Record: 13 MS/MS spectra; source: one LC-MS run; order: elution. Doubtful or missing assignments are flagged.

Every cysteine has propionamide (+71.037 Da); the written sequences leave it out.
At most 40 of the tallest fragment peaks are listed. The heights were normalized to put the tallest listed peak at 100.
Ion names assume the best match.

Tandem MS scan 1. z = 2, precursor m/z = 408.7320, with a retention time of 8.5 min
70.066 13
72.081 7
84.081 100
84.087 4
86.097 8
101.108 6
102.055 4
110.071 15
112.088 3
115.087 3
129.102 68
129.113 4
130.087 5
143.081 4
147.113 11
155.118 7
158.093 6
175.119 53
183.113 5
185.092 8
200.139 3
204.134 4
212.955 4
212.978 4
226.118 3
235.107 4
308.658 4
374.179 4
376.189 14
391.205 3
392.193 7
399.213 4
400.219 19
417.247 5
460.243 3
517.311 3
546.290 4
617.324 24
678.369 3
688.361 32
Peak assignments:
ion	m/z
y1	175.12
y3	417.25
y4	546.29
y5	617.32
y6	688.36
b2	200.14
b4	400.22
y1-NH3	158.09
b2-NH3	183.11
a1	101.11
imm K-NH3	84.08
imm L/I	86.10
imm E	102.06
imm R-NH3	112.09
imm R	129.11
Best match: KAAELER (secure)
Modified residues: none
Precursor error: -0.8 ppm
Intensity explained: 57%
Bond coverage: 5 of 6
Measured neutral mass: 815.449 Da

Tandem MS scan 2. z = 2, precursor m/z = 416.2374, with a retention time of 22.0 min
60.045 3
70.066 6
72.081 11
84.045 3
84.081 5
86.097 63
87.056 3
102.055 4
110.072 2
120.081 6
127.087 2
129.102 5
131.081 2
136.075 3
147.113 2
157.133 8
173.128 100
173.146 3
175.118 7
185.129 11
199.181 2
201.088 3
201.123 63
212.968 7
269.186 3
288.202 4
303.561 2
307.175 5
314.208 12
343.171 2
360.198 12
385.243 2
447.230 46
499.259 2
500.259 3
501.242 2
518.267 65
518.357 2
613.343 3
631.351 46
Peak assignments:
ion	m/z
y1	175.12
y4	360.20
y5	447.23
y6	518.27
y7	631.35
b2	201.12
b3	314.21
b4	385.24
y4-NH3	343.17
y6-H2O	500.26
y6-NH3	501.24
y7-H2O	613.34
y7-H2O++	307.18
a1	60.05
a2	173.13
internal LA-CO	157.13
internal LA	185.13
imm L/I	86.10
Best match: SLLASGGAR (secure)
Modified residues: none
Precursor error: -0.9 ppm
Intensity explained: 85%
Bond coverage: 5 of 8
Measured neutral mass: 830.460 Da

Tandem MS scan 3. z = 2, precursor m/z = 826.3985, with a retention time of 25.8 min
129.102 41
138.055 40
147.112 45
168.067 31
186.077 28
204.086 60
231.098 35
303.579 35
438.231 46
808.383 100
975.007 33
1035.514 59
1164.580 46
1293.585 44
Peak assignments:
ion	m/z
y1	147.11
y3	438.23
y6	808.38
y8	1035.51
y9	1164.58
y10	1293.59
a2	129.10
internal TE	231.10
Best match: VGTTEENLNQQYQK (probable)
Modified residues: none
Precursor error: -1.5 ppm
Intensity explained: 65%
Bond coverage: 6 of 13
Measured neutral mass: 1650.782 Da

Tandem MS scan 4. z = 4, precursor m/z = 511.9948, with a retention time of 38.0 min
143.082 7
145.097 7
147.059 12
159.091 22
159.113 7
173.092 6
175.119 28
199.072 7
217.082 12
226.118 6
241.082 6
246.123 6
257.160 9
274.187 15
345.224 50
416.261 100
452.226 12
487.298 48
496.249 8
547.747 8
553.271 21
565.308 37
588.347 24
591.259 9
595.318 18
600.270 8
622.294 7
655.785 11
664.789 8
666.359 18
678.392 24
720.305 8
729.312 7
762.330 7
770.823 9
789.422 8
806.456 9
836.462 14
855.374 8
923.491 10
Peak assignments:
ion	m/z
y1	175.12
y2	274.19
y3	345.22
y4	416.26
y5	487.30
y6	588.35
b2	217.08
b10++	600.27
b11++	664.79
b12++	729.31
b16+++	591.26
y2-NH3	257.16
b2-H2O	199.07
b9-H2O++	547.75
b11-H2O++	655.79
b12-H2O++	720.31
b13-H2O++	770.82
internal AA	143.08
internal TA-CO	145.10
internal TA	173.09
imm W	159.09
Best match: ESHKDLSWESEETAAAVR (secure)
Modified residues: none
Precursor error: +0.2 ppm
Intensity explained: 63%
Bond coverage: 9 of 17
Measured neutral mass: 2043.950 Da

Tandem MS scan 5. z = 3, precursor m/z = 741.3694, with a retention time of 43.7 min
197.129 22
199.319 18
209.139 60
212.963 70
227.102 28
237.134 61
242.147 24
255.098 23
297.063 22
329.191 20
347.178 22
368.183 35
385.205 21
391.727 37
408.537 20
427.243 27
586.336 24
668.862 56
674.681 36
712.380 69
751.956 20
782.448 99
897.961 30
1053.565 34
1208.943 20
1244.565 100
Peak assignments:
ion	m/z
y3	329.19
y7	782.45
y7++	391.73
y8++	427.24
y10	1053.57
y13++	668.86
y14++	712.38
y17++	897.96
internal LSPS	385.21
Best match: GGSPEEELSPSVAEAPVEKPGR (probable)
Modified residues: none
Precursor error: +0.1 ppm
Intensity explained: 39%
Bond coverage: 7 of 21
Measured neutral mass: 2221.086 Da

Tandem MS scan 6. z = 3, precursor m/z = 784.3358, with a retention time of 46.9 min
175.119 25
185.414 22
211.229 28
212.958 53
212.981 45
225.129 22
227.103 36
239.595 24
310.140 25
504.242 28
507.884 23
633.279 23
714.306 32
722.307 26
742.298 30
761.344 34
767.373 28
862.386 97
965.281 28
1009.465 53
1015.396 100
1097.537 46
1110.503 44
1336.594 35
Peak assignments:
ion	m/z
y1	175.12
y4	504.24
y5	633.28
y6	761.34
y7	862.39
y8	1009.47
y9	1110.50
y11	1336.59
b6	714.31
b9	1015.40
internal PE	227.10
Best match: HLANM(+15.99)MGEDPETFTQEDVDR (uncertain); HLANMM(+15.99)GEDPETFTQEDVDR (uncertain)
Too few site-determining ions to place the modification firmly.
Measured neutral mass: 2349.986 Da

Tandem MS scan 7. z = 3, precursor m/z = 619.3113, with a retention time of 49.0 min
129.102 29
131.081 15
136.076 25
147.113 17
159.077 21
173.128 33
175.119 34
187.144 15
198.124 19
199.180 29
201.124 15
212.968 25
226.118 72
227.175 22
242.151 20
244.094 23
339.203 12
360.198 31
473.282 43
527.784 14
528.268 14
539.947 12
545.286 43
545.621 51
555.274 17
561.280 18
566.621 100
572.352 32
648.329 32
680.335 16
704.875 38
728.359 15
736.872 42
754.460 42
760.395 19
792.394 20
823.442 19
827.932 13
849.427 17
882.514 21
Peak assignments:
ion	m/z
y1	175.12
y3	360.20
y4	473.28
y5	572.35
y11++	680.34
y12++	736.87
y14++	849.43
y14+++	566.62
b2	159.08
y11-CH4SO++	648.33
y12-CH4SO++	704.88
y12-NH3++	728.36
y13-NH3++	792.39
a2	131.08
internal PQL	339.20
Best match: ASPQLM(+15.99)EIM(+15.99)NHVLGQR (secure)
Modified residues: oxidation on M6 and oxidation on M9
Precursor error: +2.2 ppm
Intensity explained: 43%
Bond coverage: 7 of 15
Measured neutral mass: 1854.912 Da

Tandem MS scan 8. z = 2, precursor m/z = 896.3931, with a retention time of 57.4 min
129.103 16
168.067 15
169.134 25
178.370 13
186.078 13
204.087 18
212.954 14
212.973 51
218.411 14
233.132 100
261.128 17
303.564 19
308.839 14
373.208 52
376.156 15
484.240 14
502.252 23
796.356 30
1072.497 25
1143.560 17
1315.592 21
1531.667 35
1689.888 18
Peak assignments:
ion	m/z
y3	373.21
y4	502.25
y6	796.36
y8	1072.50
y11	1315.59
y13	1531.67
b2	261.13
b3	376.16
y1-H2O	129.10
y4-H2O	484.24
a2	233.13
Best match: M(+15.99)IDTGDAYIYMEPEK (secure)
Modified residues: oxidation on M1
Precursor error: -1.5 ppm
Intensity explained: 60%
Bond coverage: 7 of 14
Measured neutral mass: 1790.772 Da

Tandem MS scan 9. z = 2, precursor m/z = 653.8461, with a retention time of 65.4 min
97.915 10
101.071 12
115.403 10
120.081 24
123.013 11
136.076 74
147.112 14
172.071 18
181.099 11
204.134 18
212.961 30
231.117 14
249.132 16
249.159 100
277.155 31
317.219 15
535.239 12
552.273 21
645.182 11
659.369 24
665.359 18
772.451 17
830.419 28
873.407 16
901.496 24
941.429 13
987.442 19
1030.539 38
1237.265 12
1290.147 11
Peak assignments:
ion	m/z
y1	147.11
y2	204.13
y3	317.22
y6	659.37
y7	772.45
y8	901.50
y9	1030.54
b2	277.16
b4	535.24
b7-H2O	873.41
a2	249.16
imm Q	101.07
imm Y	136.08
Best match: LYEEIDQVLGK (secure)
Modified residues: none
Precursor error: -3.0 ppm
Intensity explained: 59%
Bond coverage: 7 of 10
Measured neutral mass: 1305.678 Da

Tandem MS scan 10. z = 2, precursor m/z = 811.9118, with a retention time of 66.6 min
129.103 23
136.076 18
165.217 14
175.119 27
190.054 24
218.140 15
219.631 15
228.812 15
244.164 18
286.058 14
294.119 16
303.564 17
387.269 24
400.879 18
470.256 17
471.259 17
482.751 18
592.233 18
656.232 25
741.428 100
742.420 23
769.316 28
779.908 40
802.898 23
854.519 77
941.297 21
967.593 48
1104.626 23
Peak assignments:
ion	m/z
y1	175.12
y3	387.27
y7	741.43
y8	854.52
y9	967.59
b1	190.05
b5	656.23
b6	769.32
b5-CH4SO	592.23
prec-H2O++	802.90
Best match: (+42.01)-M(+15.99)EEAHLLPAADVLR (probable)
Modified residues: acetylation on the N-terminus and oxidation on M1
Precursor error: -2.7 ppm
Intensity explained: 53%
Bond coverage: 6 of 13
Measured neutral mass: 1621.809 Da

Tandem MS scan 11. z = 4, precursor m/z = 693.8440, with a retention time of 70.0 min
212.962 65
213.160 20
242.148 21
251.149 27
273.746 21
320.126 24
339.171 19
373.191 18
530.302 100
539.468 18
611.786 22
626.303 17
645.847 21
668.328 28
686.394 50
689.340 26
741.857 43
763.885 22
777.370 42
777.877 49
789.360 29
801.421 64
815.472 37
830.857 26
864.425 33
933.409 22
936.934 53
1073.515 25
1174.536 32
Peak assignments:
ion	m/z
y5	530.30
y7	686.39
y8	801.42
y22+++	789.36
b2	251.15
b8	864.43
b11++	611.79
b12++	668.33
b13++	741.86
b14++	777.37
b17++	936.93
y22-H2O++	1174.54
prec-H2O++++	689.34
internal LV	213.16
b14++ M+1	777.88
Best match: HLVGGERDPM(+15.99)NLFAFGDVDGVGINAR (probable)
Modified residues: oxidation on M10
Precursor error: +0.7 ppm
Intensity explained: 63%
Bond coverage: 11 of 25
Measured neutral mass: 2771.347 Da

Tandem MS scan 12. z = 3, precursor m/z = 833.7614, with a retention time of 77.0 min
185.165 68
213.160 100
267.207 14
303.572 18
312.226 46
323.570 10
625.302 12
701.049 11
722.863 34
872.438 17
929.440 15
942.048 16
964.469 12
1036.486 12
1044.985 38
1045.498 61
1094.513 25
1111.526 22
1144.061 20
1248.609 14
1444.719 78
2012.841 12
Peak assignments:
ion	m/z
y8	964.47
y9	1111.53
y10	1248.61
y12	1444.72
y12++	722.86
y18++	1044.99
y19++	1094.51
y20++	1144.06
b2	213.16
b3	312.23
y18-NH3++	1036.49
a2	185.17
Best match: VIVVGCENGLPVHFDESFITPR (probable)
Modified residues: only the fixed ones
Precursor error: -0.2 ppm
Intensity explained: 71%
Bond coverage: 7 of 21
Measured neutral mass: 2498.262 Da

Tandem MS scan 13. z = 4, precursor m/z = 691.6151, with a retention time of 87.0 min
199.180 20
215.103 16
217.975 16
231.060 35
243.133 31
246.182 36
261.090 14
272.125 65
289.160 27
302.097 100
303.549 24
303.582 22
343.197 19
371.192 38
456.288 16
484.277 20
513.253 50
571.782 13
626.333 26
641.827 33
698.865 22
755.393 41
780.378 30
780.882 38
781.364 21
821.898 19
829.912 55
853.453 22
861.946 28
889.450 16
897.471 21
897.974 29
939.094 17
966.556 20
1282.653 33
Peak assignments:
ion	m/z
y3	289.16
y5	513.25
y6	626.33
y8	853.45
y9	966.56
y12	1282.65
y12++	641.83
y14++	755.39
y16++	861.95
y17++	897.47
b3	272.13
b4	371.19
b5	484.28
a4	343.20
internal VD	215.10
internal IE	243.13
internal EM	261.09
y17++ M+1	897.97
Best match: GVDVIIEMLANVNLSNDLNLLSHGGR (probable)
Modified residues: none
Precursor error: -2.6 ppm
Intensity explained: 52%
Bond coverage: 12 of 25
Measured neutral mass: 2762.431 Da

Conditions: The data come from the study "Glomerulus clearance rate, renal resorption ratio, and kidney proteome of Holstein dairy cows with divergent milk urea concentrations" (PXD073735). Organism(s): Bos taurus. Sample conditions: strain: German Holstein; material: kidney cortex and medulla; medium: total mixed ration, 15% crude protein. Enzyme used for proteolysis: trypsin. Run on Q Exactive HF.